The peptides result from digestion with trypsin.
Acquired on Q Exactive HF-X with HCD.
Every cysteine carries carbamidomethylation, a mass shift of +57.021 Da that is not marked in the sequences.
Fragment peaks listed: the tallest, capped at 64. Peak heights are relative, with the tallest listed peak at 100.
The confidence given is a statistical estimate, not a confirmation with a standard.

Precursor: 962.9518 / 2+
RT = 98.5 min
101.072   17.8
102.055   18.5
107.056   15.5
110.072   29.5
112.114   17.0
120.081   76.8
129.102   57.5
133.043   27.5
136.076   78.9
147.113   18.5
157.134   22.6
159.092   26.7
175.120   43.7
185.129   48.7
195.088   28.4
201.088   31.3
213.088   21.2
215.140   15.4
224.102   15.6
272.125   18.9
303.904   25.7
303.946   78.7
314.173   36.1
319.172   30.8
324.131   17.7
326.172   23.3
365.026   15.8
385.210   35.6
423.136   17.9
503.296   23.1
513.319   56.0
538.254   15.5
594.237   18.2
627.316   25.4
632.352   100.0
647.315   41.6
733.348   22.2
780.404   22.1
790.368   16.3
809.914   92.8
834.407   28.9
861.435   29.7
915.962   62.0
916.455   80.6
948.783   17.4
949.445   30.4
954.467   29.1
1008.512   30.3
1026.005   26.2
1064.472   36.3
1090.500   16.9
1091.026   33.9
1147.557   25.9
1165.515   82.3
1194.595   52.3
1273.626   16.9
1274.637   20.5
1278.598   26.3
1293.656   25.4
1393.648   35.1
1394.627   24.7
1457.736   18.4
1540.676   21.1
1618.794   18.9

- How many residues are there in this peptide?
  17 residues long.

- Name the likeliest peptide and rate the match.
  LAEAFDITDDSDPFNVR
Probability: 0.99
Alternatives: none

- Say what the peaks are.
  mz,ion
102.055,immonium E
120.081,immonium F
157.134,a2
175.120,y1
185.129,b2
272.125,internal AEA
314.173,b3
385.210,b4
632.352,y5
647.315,b6
834.407,y7
861.435,b8
949.445,y8
1064.472,y9
1165.515,y10
1278.598,y11
1393.648,y12
1540.676,y13

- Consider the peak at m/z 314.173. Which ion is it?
  The ion b3 accounts for m/z 314.173: the first 3 residues (LAE), charge 1+.

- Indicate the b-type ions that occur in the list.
  b2, b3, b4, b6 and b8.

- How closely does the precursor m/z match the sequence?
  The calculated m/z is 962.9498, so the error is +2.1 ppm.